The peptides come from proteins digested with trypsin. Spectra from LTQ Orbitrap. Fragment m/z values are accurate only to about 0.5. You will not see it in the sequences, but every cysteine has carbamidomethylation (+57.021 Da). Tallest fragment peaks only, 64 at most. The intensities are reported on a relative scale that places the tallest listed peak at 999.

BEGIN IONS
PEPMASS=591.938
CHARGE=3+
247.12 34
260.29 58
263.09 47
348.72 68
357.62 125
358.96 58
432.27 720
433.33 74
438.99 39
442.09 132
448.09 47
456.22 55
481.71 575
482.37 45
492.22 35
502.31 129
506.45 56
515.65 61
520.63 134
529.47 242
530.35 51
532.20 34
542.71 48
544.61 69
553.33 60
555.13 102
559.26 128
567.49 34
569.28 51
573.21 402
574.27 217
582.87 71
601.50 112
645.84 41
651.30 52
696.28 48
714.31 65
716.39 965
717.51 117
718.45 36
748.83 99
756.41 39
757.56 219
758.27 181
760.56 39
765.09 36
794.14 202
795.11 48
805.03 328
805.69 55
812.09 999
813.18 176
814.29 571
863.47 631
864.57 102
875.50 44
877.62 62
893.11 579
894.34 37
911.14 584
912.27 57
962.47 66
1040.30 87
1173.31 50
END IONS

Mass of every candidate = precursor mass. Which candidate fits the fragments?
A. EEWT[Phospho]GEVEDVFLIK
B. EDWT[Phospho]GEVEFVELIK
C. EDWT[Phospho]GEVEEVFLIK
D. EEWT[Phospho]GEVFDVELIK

D; EEWT[Phospho]GEVFDVELIK. b and y ions with a match: 10 for A, 9 for B, 7 for C and 13 for D.

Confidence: 0.99
Assignments: [(260.29, "y2"), (357.62, "b6-H3PO4++"), (432.27, "y7++"), (456.22, "b7++"), (481.71, "y8++"), (502.31, "y4"), (520.63, "b8-H2O++"), (529.47, "b8++"), (559.26, "p-H3PO4+++"), (601.50, "y5"), (714.31, "b6-H3PO4"), (716.39, "y6"), (717.51, "y6 iso1"), (748.83, "b12-H2O++"), (758.27, "y12++ or b12++"), (794.14, "b6-H2O"), (795.11, "b6-H2O iso1"), (812.09, "b6"), (813.18, "b6 iso1"), (814.29, "b13++"), (863.47, "y7"), (864.57, "y7 iso1"), (911.14, "b7"), (912.27, "b7 iso1"), (962.47, "y8"), (1040.30, "b8-H2O"), (1173.31, "b9")]